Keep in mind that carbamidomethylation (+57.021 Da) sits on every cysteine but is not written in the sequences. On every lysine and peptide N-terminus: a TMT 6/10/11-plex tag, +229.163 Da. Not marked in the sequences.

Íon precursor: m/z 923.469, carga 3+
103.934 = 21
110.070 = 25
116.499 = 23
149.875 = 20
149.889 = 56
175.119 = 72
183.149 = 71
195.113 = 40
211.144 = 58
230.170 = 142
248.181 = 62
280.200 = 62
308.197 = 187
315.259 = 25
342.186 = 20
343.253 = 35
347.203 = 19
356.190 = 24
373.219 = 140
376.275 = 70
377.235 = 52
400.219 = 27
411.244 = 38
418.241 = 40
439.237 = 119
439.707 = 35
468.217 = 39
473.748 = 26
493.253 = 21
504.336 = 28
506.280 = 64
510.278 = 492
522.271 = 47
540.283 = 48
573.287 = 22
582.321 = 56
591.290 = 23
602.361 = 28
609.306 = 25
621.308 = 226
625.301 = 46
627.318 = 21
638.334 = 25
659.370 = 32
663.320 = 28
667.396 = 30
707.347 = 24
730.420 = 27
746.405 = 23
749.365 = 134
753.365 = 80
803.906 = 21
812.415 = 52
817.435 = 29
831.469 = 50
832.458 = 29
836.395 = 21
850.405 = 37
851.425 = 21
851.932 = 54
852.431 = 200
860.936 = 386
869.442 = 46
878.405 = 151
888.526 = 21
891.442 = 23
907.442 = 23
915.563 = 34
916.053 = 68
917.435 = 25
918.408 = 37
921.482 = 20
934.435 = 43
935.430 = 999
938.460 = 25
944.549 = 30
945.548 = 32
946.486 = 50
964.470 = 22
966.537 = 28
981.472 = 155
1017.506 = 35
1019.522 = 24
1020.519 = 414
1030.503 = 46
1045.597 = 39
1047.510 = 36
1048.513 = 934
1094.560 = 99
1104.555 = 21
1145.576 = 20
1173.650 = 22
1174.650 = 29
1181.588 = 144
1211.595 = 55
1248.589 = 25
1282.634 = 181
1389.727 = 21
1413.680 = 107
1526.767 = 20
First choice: FEDQEGLPPIMTSLEVQDHPTR - highly likely, 90%
Chemical formula: C118[13C]4H191N30[15N]O40S; Share of listed intensity explained: 76%; Neutral mass: 2767.385 Da
Annotated peaks: 110.070 immonium H; 175.119 y(1); 183.149 int. LP-CO; 195.113 int. PP; 211.144 int. LP; 230.170 intact tag; 308.197 int. LPP; 342.186 int. PIM; 356.190 y(3)-NH3; 373.219 y(3); 377.235 b(1); 439.237 int. PPIM; 493.253 y(4)-NH3; 506.280 b(2); 510.278 y(4); 540.283 int. PPIMT; 621.308 b(3); 625.301 y(5); 627.318 int. PPIMTS; 707.347 y(12)++; 749.365 b(4); 753.365 y(6); 803.906 y(14)-NH3++; 812.415 y(14)++; 851.932 y(15)-H2O++; 852.431 y(7); 860.936 y(15)++; 878.405 b(5); 918.408 b(6)-NH3; 935.430 b(6); 981.472 y(8); 1020.519 a(7); 1030.503 b(7)-H2O; 1048.513 b(7); 1094.560 y(9); 1145.576 b(8); 1181.588 y(10); 1282.634 y(11); 1413.680 y(12); 1526.767 y(13)

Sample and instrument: Material from Arabidopsis thaliana was analysed. Recorded for this sample: material: seedling. Protease for the digest: trypsin. Recorded with HCD fragmentation (instrument: Q Exactive).